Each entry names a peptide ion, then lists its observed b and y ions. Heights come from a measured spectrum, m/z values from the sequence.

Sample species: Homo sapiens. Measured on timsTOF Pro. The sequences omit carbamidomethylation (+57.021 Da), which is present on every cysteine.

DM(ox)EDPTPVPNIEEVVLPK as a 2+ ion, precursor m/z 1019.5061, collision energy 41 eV
[
357.250 | 85 = y(3)
392.112 | 63 = b(3)
507.139 | 100 = b(4)
555.386 | 87 = y(5)
705.240 | 100 = b(6)
901.361 | 71 = b(8)
1137.651 | 54 = y(10)
1483.626 | 12 = b(13)
]

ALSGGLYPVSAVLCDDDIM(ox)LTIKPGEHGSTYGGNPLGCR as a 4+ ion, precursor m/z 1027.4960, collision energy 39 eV
[
386.203 | 99 = b(5)
499.287 | 92 = b(6)
662.351 | 88 = b(7)
759.404 | 37 = b(8)
773.372 | 59 = y(7)
830.394 | 31 = y(8)
858.472 | 50 = b(9)
945.504 | 100 = b(10)
1094.505 | 42 = y(10)
]

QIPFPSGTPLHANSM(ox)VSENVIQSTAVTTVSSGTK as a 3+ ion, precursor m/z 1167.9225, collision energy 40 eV
[
242.150 | 65 = b(2)
479.246 | 94 = y(5)
486.271 | 44 = b(4)
578.314 | 50 = y(6)
679.362 | 23 = y(7)
690.372 | 90 = y(14)^2+
739.907 | 60 = y(15)^2+
780.410 | 58 = y(8)
879.478 | 10 = y(9)
950.515 | 21 = y(10)
1051.563 | 100 = y(11)
1118.557 | 35 = b(21)^2+
1138.595 | 56 = y(12)
1226.102 | 55 = b(23)^2+
1266.654 | 84 = y(13)
]

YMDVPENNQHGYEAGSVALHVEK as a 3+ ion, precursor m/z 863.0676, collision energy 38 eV
[
295.111 | 23 = b(2)
375.224 | 28 = y(3)
410.138 | 100 = b(3)
509.206 | 26 = b(4)
789.320 | 31 = b(13)^2+
812.908 | 4 = y(15)^2+
963.388 | 14 = b(8)
1039.998 | 4 = y(19)^2+
]

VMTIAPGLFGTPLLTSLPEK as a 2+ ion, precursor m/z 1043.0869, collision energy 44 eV
[
373.208 | 78 = y(3)
516.285 | 74 = b(5)
674.372 | 100 = y(6)
987.533 | 81 = b(10)
1088.581 | 60 = b(11)
1155.662 | 35 = y(11)
]

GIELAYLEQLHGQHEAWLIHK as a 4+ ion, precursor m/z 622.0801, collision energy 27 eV
[
413.239 | 100 = b(4)
484.277 | 70 = b(5)
510.340 | 93 = y(4)
678.352 | 63 = y(11)^2+
696.419 | 77 = y(5)
734.894 | 62 = y(12)^2+
767.456 | 49 = y(6)
798.923 | 72 = y(13)^2+
863.445 | 50 = y(14)^2+
919.987 | 63 = y(15)^2+
1001.518 | 67 = y(16)^2+
1037.037 | 90 = y(17)^2+
1045.029 | 72 = b(18)^2+
]

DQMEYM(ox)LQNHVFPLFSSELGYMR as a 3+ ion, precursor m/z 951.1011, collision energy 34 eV
[
375.133 | 60 = b(3)
469.223 | 66 = y(3)
504.176 | 78 = b(4)
526.244 | 70 = y(4)
639.328 | 53 = y(5)
650.324 | 88 = y(11)^2+
667.239 | 70 = b(5)
703.297 | 55 = b(11)^2+
776.832 | 100 = b(12)^2+
814.275 | 60 = b(6)
1019.514 | 83 = y(17)^2+
1089.503 | 61 = y(9)
1174.564 | 21 = y(19)^2+
1304.605 | 85 = y(21)^2+
]

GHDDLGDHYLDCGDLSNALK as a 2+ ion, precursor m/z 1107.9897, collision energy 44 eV
[
538.226 | 43 = b(5)
645.393 | 73 = y(6)
710.274 | 100 = b(7)
817.441 | 16 = y(8)
1123.480 | 43 = b(10)
]

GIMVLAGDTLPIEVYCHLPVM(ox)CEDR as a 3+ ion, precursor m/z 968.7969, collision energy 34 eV
[
302.153 | 71 = b(3)
401.222 | 89 = b(4)
514.306 | 65 = b(5)
585.343 | 100 = b(6)
642.364 | 87 = b(7)
726.255 | 49 = y(5)
757.391 | 36 = b(8)
858.439 | 16 = b(9)
967.434 | 62 = y(15)^2+
971.523 | 21 = b(10)
1074.500 | 33 = y(17)^2+
1132.013 | 29 = y(18)^2+
1160.524 | 37 = y(19)^2+
1181.660 | 27 = b(12)
1196.042 | 25 = y(20)^2+
1252.585 | 25 = y(21)^2+
]

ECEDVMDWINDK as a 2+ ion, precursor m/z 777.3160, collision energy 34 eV
[
262.140 | 84 = y(2)
290.081 | 29 = b(2)
376.183 | 14 = y(3)
419.123 | 34 = b(3)
489.267 | 94 = y(4)
534.150 | 99 = b(4)
633.218 | 71 = b(5)
675.346 | 96 = y(5)
764.259 | 28 = b(6)
790.373 | 46 = y(6)
879.286 | 58 = b(7)
921.413 | 100 = y(7)
1020.482 | 75 = y(8)
1065.365 | 27 = b(8)
1135.509 | 42 = y(9)
1264.551 | 26 = y(10)
]

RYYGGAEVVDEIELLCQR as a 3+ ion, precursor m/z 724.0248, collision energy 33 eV
[
270.632 | 40 = b(4)^2+
288.650 | 38 = y(4)^2+
303.178 | 40 = y(2)
345.192 | 73 = y(5)^2+
399.182 | 43 = b(7)^2+
448.717 | 22 = b(8)^2+
463.208 | 54 = y(3)
483.235 | 19 = b(3)
498.251 | 38 = b(9)^2+
555.764 | 33 = b(10)^2+
576.292 | 61 = y(4)
588.290 | 45 = y(9)^2+
597.278 | 21 = b(5)
620.286 | 63 = b(11)^2+
668.315 | 27 = b(6)
676.828 | 49 = b(12)^2+
689.376 | 49 = y(5)
741.349 | 100 = b(13)^2+
797.358 | 74 = b(7)
797.891 | 32 = b(14)^2+
818.419 | 60 = y(6)
896.426 | 54 = b(8)
925.951 | 15 = y(16)^2+
931.503 | 23 = y(7)
995.495 | 18 = b(9)
1060.546 | 7 = y(8)
1110.521 | 22 = b(10)
1175.573 | 22 = y(9)
1239.564 | 23 = b(11)
1274.641 | 18 = y(10)
1481.691 | 3 = b(13)
]

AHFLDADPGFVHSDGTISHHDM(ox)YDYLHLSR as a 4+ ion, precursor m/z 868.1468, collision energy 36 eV
[
356.172 | 79 = b(3)
375.235 | 54 = y(3)
469.256 | 84 = b(4)
512.294 | 49 = y(4)
584.283 | 30 = b(5)
654.312 | 100 = b(12)^2+
697.828 | 62 = b(13)^2+
733.330 | 36 = y(11)^2+
770.347 | 19 = b(7)
788.441 | 45 = y(6)
801.860 | 62 = y(12)^2+
834.376 | 85 = b(16)^2+
952.441 | 53 = y(15)^2+
980.952 | 80 = y(16)^2+
1071.489 | 30 = b(10)
1071.493 | 72 = b(20)^2+
1081.982 | 56 = y(18)^2+
1150.511 | 71 = y(19)^2+
]

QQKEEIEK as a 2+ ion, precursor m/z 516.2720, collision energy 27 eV
[
276.155 | 57 = y(2)
385.219 | 75 = b(3)
389.239 | 69 = y(3)
514.262 | 52 = b(4)
518.282 | 42 = y(4)
643.305 | 100 = b(5)
647.325 | 92 = y(5)
756.389 | 64 = b(6)
885.431 | 56 = b(7)
903.478 | 73 = y(7)
]